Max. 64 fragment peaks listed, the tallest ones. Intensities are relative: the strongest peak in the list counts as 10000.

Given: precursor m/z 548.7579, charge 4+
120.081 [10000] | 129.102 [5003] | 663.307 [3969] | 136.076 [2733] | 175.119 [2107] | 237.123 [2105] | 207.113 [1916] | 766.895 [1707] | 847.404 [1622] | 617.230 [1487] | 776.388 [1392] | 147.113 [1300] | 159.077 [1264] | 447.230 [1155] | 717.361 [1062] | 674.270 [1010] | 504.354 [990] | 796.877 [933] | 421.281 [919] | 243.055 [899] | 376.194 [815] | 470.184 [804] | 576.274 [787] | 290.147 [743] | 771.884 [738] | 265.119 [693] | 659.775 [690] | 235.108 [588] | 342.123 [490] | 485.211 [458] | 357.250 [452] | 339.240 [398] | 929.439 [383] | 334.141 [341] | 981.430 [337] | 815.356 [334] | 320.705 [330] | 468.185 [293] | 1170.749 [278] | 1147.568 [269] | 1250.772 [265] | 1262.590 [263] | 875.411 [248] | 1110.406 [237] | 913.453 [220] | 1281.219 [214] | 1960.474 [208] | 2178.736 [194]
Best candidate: FSTYTSDKDENKLSEASGGR
ID confidence: high, 99%
Elemental formula: C91H142N26O37
Theoretical neutral mass: 2191.0029 Da
Intensity explained: 59%
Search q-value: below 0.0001
Organism: Homo sapiens
Neutral mass: 2191.002 Da
Peaks accounted for: 175.119 (y1+) | 376.194 (y4+) | 447.230 (y5+) | 576.274 (y6+) | 663.307 (y7+) | 776.388 (y8+) | 1147.568 (y11+) | 1262.590 (y12+) | 796.877 (y15++) | 847.404 (y16++) | 235.108 (b2+) | 207.113 (a2+) | 159.077 (internal AS) | 237.123 (internal TY-CO) | 265.119 (internal TY) | 120.081 (imm. F) | 136.076 (imm. Y)

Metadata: Species: Homo sapiens. The sample: strain: MDA-MB-231; material: cell lysate; extract: RNA pull-down with biotinylated antisense probe, on-bead tryptic digest. The digest was prepared with trypsin. The peptide ions were fragmented by HCD; the mass spectrometer was Orbitrap Exploris 480.